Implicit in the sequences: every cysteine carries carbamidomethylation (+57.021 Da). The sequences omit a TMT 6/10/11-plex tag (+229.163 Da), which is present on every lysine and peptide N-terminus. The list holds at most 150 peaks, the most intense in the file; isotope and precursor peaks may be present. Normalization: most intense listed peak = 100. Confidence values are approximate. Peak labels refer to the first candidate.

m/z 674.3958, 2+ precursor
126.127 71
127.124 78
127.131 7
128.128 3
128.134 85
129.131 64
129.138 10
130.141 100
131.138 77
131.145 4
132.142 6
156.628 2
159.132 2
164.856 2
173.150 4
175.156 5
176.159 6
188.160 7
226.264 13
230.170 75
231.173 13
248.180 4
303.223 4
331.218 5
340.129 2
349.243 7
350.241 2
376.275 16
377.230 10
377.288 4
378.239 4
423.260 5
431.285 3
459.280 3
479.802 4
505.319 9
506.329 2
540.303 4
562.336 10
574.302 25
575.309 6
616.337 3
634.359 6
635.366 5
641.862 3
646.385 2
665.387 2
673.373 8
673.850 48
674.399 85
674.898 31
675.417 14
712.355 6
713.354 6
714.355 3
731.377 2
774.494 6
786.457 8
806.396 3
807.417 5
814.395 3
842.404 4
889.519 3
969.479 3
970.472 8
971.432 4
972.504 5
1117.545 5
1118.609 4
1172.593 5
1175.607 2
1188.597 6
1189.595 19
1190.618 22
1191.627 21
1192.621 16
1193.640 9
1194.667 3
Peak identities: 376.275 y1 +K, 505.319 y2 +E, 562.336 y3 +G, 774.494 y5 +VL, 889.519 y6 +N[+0.9840], 331.218 b1 +T, 459.280 b2 +Q, 574.302 b3 +N[+0.9840], 786.457 b5 +VL, 303.223 a1, 431.285 a2, 665.387 prec-H2O^2+, 674.399 prec^2+, 230.170 cleaved tag, 126.127 reporter ion, 127.124 reporter ion, 127.131 reporter ion, 128.128 reporter ion, 128.134 reporter ion, 129.131 reporter ion, 129.138 reporter ion, 130.141 reporter ion, 131.138 reporter ion, 131.145 reporter ion, 132.142 reporter ion M+1, 231.173 cleaved tag M+1, 575.309 b3 M+1, 674.898 prec^2+ M+1
Best match: TQN[+0.9840]VLGEK
Reliability: 99%
Alternatives: nothing close
Calculated monoisotopic mass: 1346.7811 Da; Share of listed intensity explained: 70%; Bonds covered: 6 of 7; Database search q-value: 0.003; Source protein: Small ribosomal subunit protein uS3 (RPS3, P23396); Species: Homo sapiens; Neutral mass: 1346.777 Da; Residues whose order the peaks leave open: V4-L5

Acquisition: The sample was taken from Homo sapiens. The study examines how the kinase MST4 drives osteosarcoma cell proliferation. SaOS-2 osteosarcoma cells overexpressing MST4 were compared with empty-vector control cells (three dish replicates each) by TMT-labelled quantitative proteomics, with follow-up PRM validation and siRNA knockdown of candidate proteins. Experimental condition: strain: SaOS-2; material: osteosarcoma cells; tmt mix: MST4 overexpression and empty vector control, three replicates each. The protein sample was treated with trypsin for digestion. Fragmentation was carried out by HCD, with Orbitrap Fusion as the instrument.